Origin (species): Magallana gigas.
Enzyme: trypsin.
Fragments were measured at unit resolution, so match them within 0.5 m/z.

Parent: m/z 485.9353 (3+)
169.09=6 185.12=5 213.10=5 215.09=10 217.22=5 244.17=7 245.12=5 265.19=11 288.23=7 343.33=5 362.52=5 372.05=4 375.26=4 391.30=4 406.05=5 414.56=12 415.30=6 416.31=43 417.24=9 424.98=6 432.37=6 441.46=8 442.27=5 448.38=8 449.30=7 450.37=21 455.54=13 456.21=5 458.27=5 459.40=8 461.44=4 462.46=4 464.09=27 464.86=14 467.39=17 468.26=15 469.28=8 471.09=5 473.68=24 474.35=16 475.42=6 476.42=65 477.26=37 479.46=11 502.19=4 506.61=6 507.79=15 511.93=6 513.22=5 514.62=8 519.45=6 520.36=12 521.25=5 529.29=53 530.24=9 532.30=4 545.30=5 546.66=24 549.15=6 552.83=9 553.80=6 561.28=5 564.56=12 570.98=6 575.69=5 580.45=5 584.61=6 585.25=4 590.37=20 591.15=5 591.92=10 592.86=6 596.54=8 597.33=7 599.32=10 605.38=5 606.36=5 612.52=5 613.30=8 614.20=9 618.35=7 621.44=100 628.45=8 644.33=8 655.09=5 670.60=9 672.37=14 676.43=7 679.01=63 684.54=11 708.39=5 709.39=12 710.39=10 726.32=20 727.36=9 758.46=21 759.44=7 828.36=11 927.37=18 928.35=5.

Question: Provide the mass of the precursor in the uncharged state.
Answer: That works out to 1454.784 Da: (m/z − 1.00728) × 3.

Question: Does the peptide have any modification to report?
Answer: Negative.

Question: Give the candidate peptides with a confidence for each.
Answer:
1. VDNLRDDVIQIR	firm, 99%

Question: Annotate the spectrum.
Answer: y2 = 288.23; y3 = 416.31; y4 = 529.29; y4²⁺ = 265.19; y5 = 628.45; y8²⁺ = 507.79; y9²⁺ = 564.56; y10²⁺ = 621.44; y11²⁺ = 679.01; b2 = 215.09; b7 = 828.36; b8 = 927.37; b8²⁺ = 464.09; b7²⁺ or y10³⁺ = 414.56; y3 13C = 417.24; y4 13C = 530.24; b8 13C = 928.35

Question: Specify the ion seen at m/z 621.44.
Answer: m/z 621.44: y10²⁺, the last 10 residues (NLRDDVIQIR), charge 2+.

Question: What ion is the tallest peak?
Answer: Assignment for m/z 621.44: y10²⁺, i.e. the last 10 residues (NLRDDVIQIR), charge 2+.

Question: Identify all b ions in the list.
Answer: b2, b7 and b8.